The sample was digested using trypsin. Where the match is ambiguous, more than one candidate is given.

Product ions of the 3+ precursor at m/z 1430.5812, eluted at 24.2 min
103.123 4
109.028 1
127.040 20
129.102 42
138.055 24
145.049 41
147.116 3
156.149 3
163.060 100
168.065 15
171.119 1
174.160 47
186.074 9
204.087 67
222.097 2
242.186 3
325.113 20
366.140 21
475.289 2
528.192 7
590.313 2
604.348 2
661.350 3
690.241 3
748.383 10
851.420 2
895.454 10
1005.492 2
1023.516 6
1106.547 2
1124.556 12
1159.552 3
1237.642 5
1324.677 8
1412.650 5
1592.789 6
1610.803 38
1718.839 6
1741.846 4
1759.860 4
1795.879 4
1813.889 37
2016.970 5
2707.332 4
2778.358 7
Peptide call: NATSLTQFSADSLQK carrying about 2677 Da of N-glycan of unsettled composition, taking the precursor as the M+2 isotope peak
Match probability: 0.90
What each peak is: 129.102 [y1-H2O], 138.055 [HexNAc fragment], 147.116 [y1], 168.065 [HexNAc-2H2O], 186.074 [HexNAc-H2O], 204.087 [HexNAc], 366.140 [HexHexNAc], 475.289 [y4], 528.192 [Hex2HexNAc], 590.313 [y5], 661.350 [y6], 748.383 [y7], 895.454 [y8], 1005.492 [y9-H2O], 1023.516 [y9], 1106.547 [y10-H2O], 1124.556 [y10], 1237.642 [y11], 1324.677 [y12], 1610.803 [Y0], 1813.889 [Y1], 2016.970 [Y2]